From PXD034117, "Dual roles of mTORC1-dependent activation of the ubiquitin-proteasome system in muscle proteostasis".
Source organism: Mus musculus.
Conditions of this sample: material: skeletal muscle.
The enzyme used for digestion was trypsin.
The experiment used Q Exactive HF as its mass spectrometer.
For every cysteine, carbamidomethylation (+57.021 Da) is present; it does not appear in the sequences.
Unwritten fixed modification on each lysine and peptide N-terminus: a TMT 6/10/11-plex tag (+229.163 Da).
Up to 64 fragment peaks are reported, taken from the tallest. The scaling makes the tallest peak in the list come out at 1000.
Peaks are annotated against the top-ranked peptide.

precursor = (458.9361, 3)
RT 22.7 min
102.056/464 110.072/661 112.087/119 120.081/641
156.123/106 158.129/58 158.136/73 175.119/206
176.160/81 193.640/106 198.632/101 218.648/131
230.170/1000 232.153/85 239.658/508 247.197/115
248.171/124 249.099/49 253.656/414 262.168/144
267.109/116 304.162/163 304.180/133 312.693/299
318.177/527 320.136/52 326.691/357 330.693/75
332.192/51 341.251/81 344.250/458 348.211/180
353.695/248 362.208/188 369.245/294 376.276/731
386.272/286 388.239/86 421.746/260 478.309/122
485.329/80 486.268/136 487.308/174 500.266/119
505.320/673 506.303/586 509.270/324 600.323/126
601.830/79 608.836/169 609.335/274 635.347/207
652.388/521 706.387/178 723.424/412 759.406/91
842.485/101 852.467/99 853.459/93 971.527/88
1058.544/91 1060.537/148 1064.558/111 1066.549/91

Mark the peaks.
376.28 -> y(1) | 505.32 -> y(2) | 652.39 -> y(3) | 852.47 -> y(5) | 386.27 -> b(1) | 193.64 -> b(1)++ | 262.17 -> b(2)++ | 326.69 -> b(3)++ | 362.21 -> b(4)++ | 500.27 -> b(6)++ | 487.31 -> y(2)-H2O | 506.30 -> b(2)-NH3 | 253.66 -> b(2)-NH3++ | 635.35 -> b(3)-NH3 | 318.18 -> b(3)-NH3++ | 706.39 -> b(4)-NH3 | 353.70 -> b(4)-NH3++ | 853.46 -> b(5)-NH3 | 249.10 -> int HE-H2O | 267.11 -> int HE | 102.06 -> immonium E | 110.07 -> immonium H | 112.09 -> immonium R-NH3 | 120.08 -> immonium F | 230.17 -> intact tag

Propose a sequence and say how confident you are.
#1 RHEAFEK - very high

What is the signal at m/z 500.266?
Peak m/z 500.266 -> b(6)++: the first 6 residues (RHEAFE), charge 2+.